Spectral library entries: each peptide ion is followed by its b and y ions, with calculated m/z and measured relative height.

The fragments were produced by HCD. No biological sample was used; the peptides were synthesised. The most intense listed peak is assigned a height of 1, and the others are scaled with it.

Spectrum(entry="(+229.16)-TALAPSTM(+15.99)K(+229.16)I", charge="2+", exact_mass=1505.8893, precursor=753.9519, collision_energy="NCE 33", msms={331.218: (0.250, "b1"), 402.255: (0.360, "b2"), 461.267: (0.030, "y6++"), 489.360: (0.070, "y2"), 496.786: (0.020, "y7++"), 515.339: (0.630, "b3"), 586.376: (1.000, "b4"), 636.395: (0.020, "y3"), 683.429: (0.020, "b5"), 688.405: (0.140, "b9++"), 737.443: (0.030, "y4"), 770.461: (0.040, "b6"), 824.475: (0.020, "y5"), 871.509: (0.030, "b7"), 921.528: (0.430, "y6"), 992.565: (0.160, "y7"), 1018.544: (0.020, "b8"), 1105.649: (0.070, "y8"), 1176.686: (0.060, "y9")})

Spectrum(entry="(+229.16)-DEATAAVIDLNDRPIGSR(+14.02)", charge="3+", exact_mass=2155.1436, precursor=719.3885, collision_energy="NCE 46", msms={189.135: (0.850, "y1"), 272.166: (0.080, "y5++"), 276.167: (0.060, "y2"), 333.188: (0.220, "y3"), 345.197: (0.650, "b1"), 350.217: (0.510, "y6++"), 407.730: (0.060, "y7++"), 464.752: (0.060, "y8++"), 474.240: (0.680, "b2"), 521.294: (0.480, "y9++"), 543.325: (0.840, "y5"), 545.277: (0.510, "b3"), 578.807: (0.030, "y10++"), 635.349: (0.020, "y11++"), 646.325: (0.740, "b4"), 717.362: (1.000, "b5"), 788.399: (0.940, "b6"), 887.467: (0.180, "b7"), 912.489: (0.020, "b15++"), 1115.578: (0.050, "b9")})

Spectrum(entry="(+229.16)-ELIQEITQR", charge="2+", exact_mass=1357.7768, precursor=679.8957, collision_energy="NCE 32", msms={175.119: (0.430, "y1"), 303.178: (0.060, "y2"), 359.213: (0.510, "b1"), 404.225: (0.080, "y3"), 472.297: (0.450, "b2"), 517.309: (0.350, "y4"), 585.381: (0.480, "b3"), 646.352: (0.110, "y5"), 713.440: (0.420, "b4"), 774.410: (0.330, "y6"), 842.482: (1.000, "b5"), 887.495: (0.320, "y7"), 955.566: (0.410, "b6"), 1000.579: (0.500, "y8"), 1056.614: (0.200, "b7"), 1184.672: (0.180, "b8")})

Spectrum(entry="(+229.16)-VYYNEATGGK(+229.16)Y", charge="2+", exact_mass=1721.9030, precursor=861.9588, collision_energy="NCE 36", msms={329.239: (1.000, "b1"), 492.302: (0.710, "b2"), 539.339: (0.160, "y2"), 596.361: (0.230, "y3"), 653.382: (0.450, "y4"), 655.365: (0.320, "b3"), 754.430: (0.500, "y5"), 769.408: (0.380, "b4"), 771.422: (0.140, "b10++"), 825.467: (0.500, "y6"), 898.451: (0.550, "b5"), 954.509: (0.190, "y7"), 969.488: (0.270, "b6"), 1068.552: (0.380, "y8"), 1070.536: (0.160, "b7"), 1127.557: (0.100, "b8"), 1184.578: (0.100, "b9"), 1231.616: (0.310, "y9"), 1394.679: (0.370, "y10")})

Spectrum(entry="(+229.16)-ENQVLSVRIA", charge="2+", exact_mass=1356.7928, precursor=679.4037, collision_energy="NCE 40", msms={203.139: (0.097, "y2"), 458.309: (0.129, "y4"), 473.256: (0.269, "b2"), 500.301: (0.645, "y9++"), 545.341: (0.194, "y5"), 578.338: (0.634, "b8++"), 601.314: (1.000, "b3"), 634.880: (0.194, "b9++"), 658.425: (0.183, "y6"), 700.383: (0.871, "b4"), 757.493: (0.194, "y7"), 813.467: (0.495, "b5"), 885.552: (0.172, "y8"), 900.499: (0.344, "b6"), 999.567: (0.419, "b7")})

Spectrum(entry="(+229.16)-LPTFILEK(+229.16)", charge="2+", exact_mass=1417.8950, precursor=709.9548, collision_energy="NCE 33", msms={343.254: (1.000, "b1"), 376.276: (0.170, "y1"), 440.307: (0.020, "b2"), 505.318: (0.110, "y2"), 538.831: (0.060, "y7++"), 541.355: (0.030, "b3"), 618.402: (0.150, "y3"), 688.423: (0.070, "b4"), 731.486: (0.070, "y4"), 801.507: (0.050, "b5"), 878.555: (0.040, "y5"), 914.591: (0.030, "b6"), 979.603: (0.020, "y6"), 1043.634: (0.030, "b7"), 1076.655: (0.530, "y7")})

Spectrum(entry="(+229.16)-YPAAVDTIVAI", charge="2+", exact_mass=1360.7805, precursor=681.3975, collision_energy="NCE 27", msms={132.102: (0.081, "y1"), 203.139: (0.243, "y2"), 302.207: (0.135, "y3"), 393.234: (0.108, "b1"), 561.323: (0.054, "b3"), 632.361: (0.405, "b4"), 731.429: (0.297, "b5"), 846.456: (0.324, "b6"), 947.504: (1.000, "b7"), 1060.588: (0.541, "b8"), 1159.656: (0.135, "b9")})

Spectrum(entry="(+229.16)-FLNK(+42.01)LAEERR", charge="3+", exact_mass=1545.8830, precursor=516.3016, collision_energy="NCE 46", msms={166.114: (0.390, "y2++"), 175.119: (1.000, "y1"), 230.635: (0.180, "y3++"), 295.156: (0.020, "y4++"), 330.675: (0.050, "y5++"), 331.220: (0.100, "y2"), 377.239: (0.760, "b1"), 387.217: (0.050, "y6++"), 387.739: (0.120, "b4++"), 460.263: (0.060, "y3"), 472.270: (0.020, "y7++"), 490.323: (0.400, "b2"), 585.833: (0.050, "y9++"), 589.305: (0.030, "y4"), 604.366: (0.560, "b3"), 660.342: (0.070, "y5"), 773.426: (0.030, "y6"), 774.471: (0.160, "b4"), 887.555: (0.040, "b5"), 958.592: (0.020, "b6"), 1057.575: (0.010, "y8")})

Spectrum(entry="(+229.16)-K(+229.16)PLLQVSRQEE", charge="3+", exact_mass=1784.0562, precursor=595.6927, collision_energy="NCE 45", msms={148.060: (0.260, "y1"), 294.218: (0.710, "b1++"), 342.744: (0.200, "b2++"), 399.286: (0.850, "b3++"), 405.162: (0.040, "y3"), 455.828: (0.660, "b4++"), 519.857: (1.000, "b5++"), 561.263: (0.080, "y4"), 569.392: (0.230, "b6++"), 587.428: (0.480, "b1"), 612.908: (0.160, "b7++"), 648.295: (0.240, "y5"), 747.363: (0.300, "y6"), 797.565: (0.090, "b3"), 875.422: (0.310, "y7"), 910.649: (0.060, "b4"), 988.506: (0.190, "y8"), 1101.590: (0.090, "y9"), 1198.643: (0.610, "y10")})

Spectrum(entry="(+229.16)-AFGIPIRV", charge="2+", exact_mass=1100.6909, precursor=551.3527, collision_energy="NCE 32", msms={118.086: (0.030, "y1"), 274.187: (0.070, "y2"), 301.207: (0.520, "b1"), 448.276: (0.160, "b2"), 484.324: (0.210, "y4"), 492.813: (1.000, "b7++"), 505.297: (0.280, "b3"), 618.381: (0.910, "b4"), 654.430: (0.120, "y6"), 715.434: (0.020, "b5"), 801.498: (0.210, "y7"), 828.518: (0.130, "b6")})